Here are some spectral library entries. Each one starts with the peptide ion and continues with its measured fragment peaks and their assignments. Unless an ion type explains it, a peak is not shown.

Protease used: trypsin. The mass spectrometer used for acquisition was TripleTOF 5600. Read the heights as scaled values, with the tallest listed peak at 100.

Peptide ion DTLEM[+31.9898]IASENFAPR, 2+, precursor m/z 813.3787
-----
272.171 [28.0] <y2>
312.159 [7.3] <b3-H2O>
343.206 [12.4] <y3>
459.200 [3.5] <b4>
604.320 [16.4] <y5>
622.243 [9.0] <b5>
733.363 [12.3] <y6>
735.304 [5.7] <b6>
806.359 [6.5] <b7>
820.390 [19.7] <y7>
874.417 [3.5] <y8-NH3>
891.421 [27.2] <y8>
1004.442 [6.6] <b9-H2O>
1004.536 [10.6] <y9>
1022.440 [4.1] <b9>
1167.554 [15.6] <y10>
1283.535 [8.4] <b11>
1296.588 [16.4] <y11>
1336.564 [4.9] <b12-H2O>
1354.571 [10.8] <b12>
1625.750 [100.0] <parent>
-----
Assignment confidence: fairly confident

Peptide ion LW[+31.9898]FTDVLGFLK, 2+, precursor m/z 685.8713
-----
147.111 [3.4] <y1>
260.198 [7.2] <y2>
304.161 [2.8] <a2>
332.162 [20.2] <b2>
407.265 [2.5] <y3>
464.280 [12.1] <y4>
467.194 [2.9] <int W[+31.9898]FT>
479.224 [4.0] <b3>
577.368 [12.0] <y5>
582.225 [2.4] <int W[+31.9898]FTD>
629.337 [1.9] <y10++>
676.428 [9.1] <y6>
676.863 [3.3] <parent-H2O++>
677.291 [1.9] <b5-H2O>
695.290 [1.9] <b5>
791.464 [9.1] <y7>
794.372 [3.8] <b6>
892.503 [16.8] <y8>
1021.571 [2.5] <y9-H2O>
1039.585 [51.2] <y9>
1111.541 [2.4] <b9>
1224.624 [1.5] <b10>
1240.643 [4.7] <y10-NH3>
1257.642 [6.7] <y10>
1370.733 [100.0] <parent>
-----
Assignment confidence: fairly confident

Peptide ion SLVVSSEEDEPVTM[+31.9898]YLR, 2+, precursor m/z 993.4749
-----
175.114 [12.3] <y1>
201.122 [21.5] <b2>
288.204 [12.3] <y2>
300.193 [78.2] <b3>
399.260 [58.6] <b4>
451.264 [33.7] <y3>
468.280 [19.3] <b5-H2O>
486.286 [24.5] <b5>
555.316 [21.5] <b6-H2O>
614.300 [15.3] <y4>
684.379 [19.6] <b7-H2O>
702.364 [24.5] <b7>
715.345 [46.3] <y5>
794.349 [12.3] <y13++>
831.419 [15.3] <b8>
843.888 [30.7] <y14++>
893.424 [21.5] <y15++>
911.456 [100.0] <y7>
928.419 [24.5] <b9-H2O>
946.437 [31.5] <b9>
984.502 [15.3] <parent-H2O++>
984.952 [20.9] <parent-NH3++>
1040.497 [43.7] <y8>
1057.472 [18.4] <b10-H2O>
1075.472 [27.9] <b10>
1155.511 [35.0] <y9>
1271.582 [18.4] <b12>
1284.578 [50.0] <y10>
1372.657 [12.3] <b13>
1413.625 [19.3] <y11>
1482.633 [10.1] <y12-H2O>
1500.646 [78.7] <y12>
1587.701 [62.8] <y13>
-----
Assignment confidence: fairly confident

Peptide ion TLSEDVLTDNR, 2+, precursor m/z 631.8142
-----
187.143 [42.5] <a2>
215.140 [14.0] <b2>
289.160 [28.5] <y2>
302.171 [8.6] <b3>
314.098 [6.0] <int SED-H2O>
332.113 [6.0] <int SED>
404.185 [10.0] <y3>
431.213 [9.1] <b4>
505.223 [12.6] <y4>
528.233 [8.6] <b5-H2O>
618.310 [20.2] <y5>
717.390 [32.9] <y6>
740.383 [6.0] <b7-H2O>
832.397 [6.0] <y7>
943.472 [6.5] <y8-H2O>
961.444 [16.2] <y8>
974.482 [4.0] <b9>
1030.501 [10.1] <y9-H2O>
1031.427 [4.0] <y9-NH3>
1048.500 [97.6] <y9>
1262.613 [100.0] <parent>
-----
Assignment confidence: confident

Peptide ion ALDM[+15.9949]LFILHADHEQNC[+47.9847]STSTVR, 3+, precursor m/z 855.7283
-----
157.130 [18.8] <a2>
175.119 [40.5] <y1>
185.131 [15.3] <b2>
263.067 [34.4] <int DM[+15.9949]>
274.183 [24.8] <y2>
300.158 [15.4] <b3>
375.239 [71.5] <y3>
376.155 [18.7] <int LDM[+15.9949]>
447.193 [37.6] <b4>
462.262 [100.0] <y4>
563.312 [73.1] <y5>
650.338 [85.2] <y6>
707.357 [18.5] <b6>
761.866 [15.4] <b13++>
801.321 [19.3] <y7>
816.835 [17.0] <y14++>
820.427 [28.7] <b7>
849.720 [52.9] <parent-H2O+++>
873.383 [40.2] <y15++>
993.425 [18.4] <b17-NH3++>
1003.472 [36.8] <y17++>
1043.443 [31.5] <y9>
1043.958 [16.2] <b18-NH3++>
1059.991 [23.1] <y18++>
1070.556 [17.0] <b9>
1095.974 [15.4] <b19++>
1133.536 [14.0] <y19++>
1146.520 [18.5] <b20++>
1187.032 [15.3] <b21-H2O++>
1187.550 [13.9] <b21-NH3++>
1191.043 [21.5] <y20++>
1196.051 [20.1] <b21++>
1309.545 [22.3] <y11>
1650.781 [30.7] <b14>
1700.862 [28.4] <b15-CH4SO>
1764.846 [74.1] <b15>
-----
Assignment confidence: fairly confident

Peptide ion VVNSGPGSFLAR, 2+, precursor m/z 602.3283
-----
171.149 [41.9] <a2>
199.144 [15.0] <b2>
313.188 [22.8] <b3>
374.209 [15.0] <y7++>
400.221 [19.8] <b4>
439.228 [20.1] <b5-H2O>
457.238 [26.3] <b5>
506.310 [15.0] <y4>
593.334 [18.7] <y5>
593.819 [22.8] <parent-NH3++>
650.375 [38.9] <y6>
730.396 [12.2] <y7-NH3>
747.406 [83.6] <y7>
787.405 [12.2] <y8-NH3>
804.439 [60.7] <y8>
891.448 [30.0] <y9>
987.498 [26.3] <y10-H2O>
988.466 [33.9] <y10-NH3>
1005.507 [100.0] <y10>
-----
Assignment confidence: confident